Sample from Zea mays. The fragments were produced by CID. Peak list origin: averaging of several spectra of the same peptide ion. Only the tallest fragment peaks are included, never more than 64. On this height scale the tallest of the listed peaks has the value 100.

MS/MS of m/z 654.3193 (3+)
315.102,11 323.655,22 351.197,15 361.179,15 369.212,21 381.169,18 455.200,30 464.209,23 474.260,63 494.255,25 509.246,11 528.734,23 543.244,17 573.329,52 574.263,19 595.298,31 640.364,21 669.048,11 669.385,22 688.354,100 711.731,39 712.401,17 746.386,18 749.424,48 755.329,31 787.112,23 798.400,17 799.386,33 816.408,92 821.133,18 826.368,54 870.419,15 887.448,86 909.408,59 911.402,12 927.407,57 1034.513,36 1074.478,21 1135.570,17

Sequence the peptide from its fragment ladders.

With a charge of 3+, the precursor at m/z 654.3193 amounts to 1959.936 Da as a neutral molecule.

We read the y series from the C-terminus, starting from water plus a proton (19.018):
y? 361.179: +342.161 = a mass that would fit R + W
y? 474.260: +113.081 = L/I
y? 573.329: +99.069 = V
y? 688.354: +115.025 = D
y? 816.408: +128.054 = Q
y? 887.448: +71.040 = A
y? 1034.513: +147.065 = F
y? 1135.570: +101.057 = T
Going from the last y ion to the whole peptide (MH+): 825.37 = an open gap

From a start of one proton (1.007), the b ions read from the N-terminal end:
b? 381.169: +380.162 = an open gap
b? 494.255: +113.086 = L/I
b? 595.298: +101.043 = T
b? 755.329: +160.031 = a mass that would fit C + G
b? 826.368: +71.039 = A
b? 927.407: +101.039 = T
b? 1074.478: +147.071 = F

These steps get as far as <gap 380.162>LT<gap 160.031>ATFAQDVL<gap 342.161>, leaving the gaps open. L stands for leucine or isoleucine, which have the same mass.

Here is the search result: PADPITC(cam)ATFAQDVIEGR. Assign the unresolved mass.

PADP accounts for the 380.162 gap (calc. 380.170).
C(cam) accounts for the 160.031 gap (calc. 160.031).
EGR accounts for the 342.161 gap (calc. 342.165).
Total: 1959.936 Da calculated, 1959.936 Da from the precursor.

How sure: very high, 99%
Ion assignments: 361.179 (y(3)), 381.169 (b(4)), 474.260 (y(4)), 494.255 (b(5)), 509.246 (y(9)-17^2+), 573.329 (y(5)), 595.298 (b(6)), 688.354 (y(6)), 755.329 (b(7)), 798.400 (y(7)-18), 799.386 (y(7)-17), 816.408 (y(7)), 826.368 (b(8)), 870.419 (y(8)-17), 887.448 (y(8)), 909.408 (b(9)-18), 927.407 (b(9)), 1034.513 (y(9)), 1074.478 (b(10)), 1135.570 (y(10))